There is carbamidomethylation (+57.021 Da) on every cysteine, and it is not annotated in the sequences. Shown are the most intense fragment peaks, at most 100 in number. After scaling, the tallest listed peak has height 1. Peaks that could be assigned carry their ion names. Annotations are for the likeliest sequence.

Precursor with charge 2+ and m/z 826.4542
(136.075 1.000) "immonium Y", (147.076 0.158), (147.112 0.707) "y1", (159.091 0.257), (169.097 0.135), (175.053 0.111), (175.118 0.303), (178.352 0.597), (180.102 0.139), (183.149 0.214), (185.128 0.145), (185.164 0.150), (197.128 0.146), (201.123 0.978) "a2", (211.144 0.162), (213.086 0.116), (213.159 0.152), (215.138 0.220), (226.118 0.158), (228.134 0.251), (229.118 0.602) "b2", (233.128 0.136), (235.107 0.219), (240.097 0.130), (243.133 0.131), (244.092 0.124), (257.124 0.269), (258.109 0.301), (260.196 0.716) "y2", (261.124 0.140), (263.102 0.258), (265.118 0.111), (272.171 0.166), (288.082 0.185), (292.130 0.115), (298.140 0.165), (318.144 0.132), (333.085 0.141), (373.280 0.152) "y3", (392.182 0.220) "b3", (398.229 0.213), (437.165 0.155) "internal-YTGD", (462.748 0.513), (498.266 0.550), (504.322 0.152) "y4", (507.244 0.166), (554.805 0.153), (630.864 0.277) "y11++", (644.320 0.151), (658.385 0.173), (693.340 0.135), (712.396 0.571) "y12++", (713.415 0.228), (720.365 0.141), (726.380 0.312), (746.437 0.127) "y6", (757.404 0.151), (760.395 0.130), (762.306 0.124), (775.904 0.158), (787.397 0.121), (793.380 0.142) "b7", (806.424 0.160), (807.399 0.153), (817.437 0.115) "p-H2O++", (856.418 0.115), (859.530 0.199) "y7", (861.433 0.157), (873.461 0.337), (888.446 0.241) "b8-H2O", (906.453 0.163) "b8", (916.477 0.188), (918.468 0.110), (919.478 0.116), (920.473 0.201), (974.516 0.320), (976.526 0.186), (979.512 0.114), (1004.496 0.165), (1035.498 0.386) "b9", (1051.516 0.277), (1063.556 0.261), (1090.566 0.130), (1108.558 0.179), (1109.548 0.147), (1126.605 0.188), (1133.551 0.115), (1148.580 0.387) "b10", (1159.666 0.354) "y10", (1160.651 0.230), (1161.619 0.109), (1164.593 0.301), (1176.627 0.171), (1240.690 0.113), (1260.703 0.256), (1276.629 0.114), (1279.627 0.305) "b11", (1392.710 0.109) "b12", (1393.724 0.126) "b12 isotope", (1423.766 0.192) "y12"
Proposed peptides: {"DIYTGDKLEIMILK": 0.99}
Calculated mass: 1650.8902 Da
Precursor error: +2.2 ppm
Matched intensity: 37%
From protein: Proteasome subunit beta type-1 (PBF1, P42742)
Protein's organism: Arabidopsis thaliana
Neutral mass: 1650.894 Da
Stretches of unproven order: D1-I2, G5-K7

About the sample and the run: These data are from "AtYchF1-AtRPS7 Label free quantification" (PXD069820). This one is from Arabidopsis thaliana. Sample details: material: whole seedlings; time: 11 days old. Proteins were digested with trypsin. Data were collected with HCD fragmentation on Orbitrap Fusion Lumos.